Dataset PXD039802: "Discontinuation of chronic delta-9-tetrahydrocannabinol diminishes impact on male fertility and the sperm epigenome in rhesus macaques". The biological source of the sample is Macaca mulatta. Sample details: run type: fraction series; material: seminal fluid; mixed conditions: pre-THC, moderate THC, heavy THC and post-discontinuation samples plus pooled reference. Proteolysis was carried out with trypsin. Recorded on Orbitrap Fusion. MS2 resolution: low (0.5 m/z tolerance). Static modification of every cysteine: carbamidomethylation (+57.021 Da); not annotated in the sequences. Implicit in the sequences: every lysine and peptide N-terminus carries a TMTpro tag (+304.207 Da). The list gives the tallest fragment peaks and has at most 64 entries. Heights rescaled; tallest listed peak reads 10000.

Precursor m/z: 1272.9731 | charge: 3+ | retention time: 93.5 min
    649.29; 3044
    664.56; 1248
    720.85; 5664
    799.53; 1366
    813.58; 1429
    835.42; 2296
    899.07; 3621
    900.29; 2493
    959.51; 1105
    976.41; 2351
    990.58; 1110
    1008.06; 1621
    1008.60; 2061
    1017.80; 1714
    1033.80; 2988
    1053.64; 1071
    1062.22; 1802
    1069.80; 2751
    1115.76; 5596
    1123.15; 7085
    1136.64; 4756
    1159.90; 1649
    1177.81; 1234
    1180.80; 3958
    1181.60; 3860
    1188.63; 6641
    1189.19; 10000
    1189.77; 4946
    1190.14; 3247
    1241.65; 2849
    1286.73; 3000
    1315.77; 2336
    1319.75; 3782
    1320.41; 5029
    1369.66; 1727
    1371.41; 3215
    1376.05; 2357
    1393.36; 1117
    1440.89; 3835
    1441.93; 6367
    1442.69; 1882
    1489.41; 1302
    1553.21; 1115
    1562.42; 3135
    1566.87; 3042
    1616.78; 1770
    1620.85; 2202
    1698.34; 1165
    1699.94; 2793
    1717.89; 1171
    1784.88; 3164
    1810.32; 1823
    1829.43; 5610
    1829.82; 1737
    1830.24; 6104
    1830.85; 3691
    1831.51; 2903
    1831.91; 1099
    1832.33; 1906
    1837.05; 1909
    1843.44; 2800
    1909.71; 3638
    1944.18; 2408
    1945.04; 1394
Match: LCVGTGENKCAFSSQEPYFGYSGAFK (highly likely)
Modifications: only the fixed ones; Elemental formula: C153[13C]21H261N35[15N]6O50S2; Intensity explained: 19%; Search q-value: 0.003; Neutral mass: 3815.897 Da
Matched peaks:
813.58	y5
1033.80	y7
1180.80	y8
1440.89	y10
1784.88	y13
835.42	b5
1189.19	b16^2
1008.06	b13-H2O^2
1115.76	b15-H2O^2